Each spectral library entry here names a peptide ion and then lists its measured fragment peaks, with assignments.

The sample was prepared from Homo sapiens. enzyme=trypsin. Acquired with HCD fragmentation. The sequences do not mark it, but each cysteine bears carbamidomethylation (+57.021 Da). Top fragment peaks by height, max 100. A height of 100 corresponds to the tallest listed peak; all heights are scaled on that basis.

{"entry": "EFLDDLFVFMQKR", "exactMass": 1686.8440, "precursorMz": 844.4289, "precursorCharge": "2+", "peaks": [[120.081, 20, "imm F"], [126.382, 1], [136.076, 3], [166.516, 1], [175.119, 19, "y1"], [186.091, 1], [187.299, 1], [194.859, 2], [199.071, 2], [201.123, 3, "int LD-CO"], [229.119, 12, "int LD"], [231.112, 21], [233.164, 4, "int FL-CO"], [249.123, 54, "a2"], [259.108, 16, "b2-H2O"], [261.160, 3, "int FL"], [277.118, 40, "b2"], [303.214, 11, "y2"], [326.136, 3], [344.145, 28, "int LDD"], [344.198, 3], [356.151, 2], [358.161, 2], [372.192, 18, "b3-H2O"], [376.186, 9, "int FLD"], [390.203, 2, "b3"], [431.273, 15, "y3"], [441.215, 8], [457.233, 3], [463.216, 3], [473.193, 4], [478.261, 8, "y7(2+)"], [487.219, 9, "b4-H2O"], [491.213, 8, "int FLDD"], [505.231, 8, "b4"], [534.803, 8, "y8(2+)"], [545.285, 3, "y4-NH3"], [562.314, 25, "y4"], [592.316, 11, "y9(2+)"], [597.313, 2], [602.246, 29, "b5-H2O"], [620.257, 9, "b5"], [649.830, 13, "y10(2+)"], [692.356, 3, "y5-NH3"], [705.343, 4, "a6"], [706.375, 21, "y11(2+)"], [709.381, 93, "y5"], [711.380, 3], [715.333, 8, "b6-H2O"], [733.348, 4, "b6"], [779.909, 8, "y12(2+)"], [803.099, 3], [808.448, 75, "y6"], [835.423, 25, "parent-H2O(2+)"], [862.404, 3, "b7-H2O"], [880.405, 3, "b7"], [955.518, 100, "y7"], [1068.598, 34, "y8"], [1178.104, 3], [1183.626, 25, "y9"], [1184.649, 14], [1185.626, 3], [1298.656, 49, "y10"], [1411.736, 22, "y11"], [1480.326, 3], [1492.822, 3]]}
Probability: 99%

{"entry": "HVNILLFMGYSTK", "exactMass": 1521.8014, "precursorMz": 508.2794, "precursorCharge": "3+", "peaks": [[110.072, 16, "imm H"], [112.077, 3], [120.074, 4], [120.082, 100, "imm F"], [129.103, 18, "y1-H2O"], [130.087, 6, "y1-NH3"], [131.082, 25], [136.077, 23, "imm Y"], [143.119, 6], [147.114, 5, "y1"], [151.761, 3], [159.078, 7], [169.135, 7], [170.878, 3], [185.128, 3], [203.120, 10], [206.456, 3], [217.137, 7], [233.168, 5], [237.137, 23, "b2"], [248.162, 5, "y2"], [249.128, 4], [251.124, 9, "int FM-CO"], [279.118, 4, "int FM"], [295.005, 4], [310.175, 4], [313.715, 4], [333.170, 10, "b3-H2O"], [335.195, 21, "y3"], [351.180, 21, "b3"], [364.944, 5], [406.458, 7], [436.273, 9, "a4"], [448.950, 6], [459.726, 6], [464.266, 96, "b4"], [479.826, 28], [481.827, 9], [498.260, 8, "y4"], [501.716, 4], [536.111, 5], [555.282, 70, "y5"], [577.352, 55, "b5"], [583.327, 9], [686.320, 46, "y6"], [690.439, 40, "b6"], [729.304, 5], [768.426, 7], [769.435, 18], [833.392, 47, "y7"], [837.505, 7, "b7"], [946.487, 13, "y8"]]}
Probability: 99%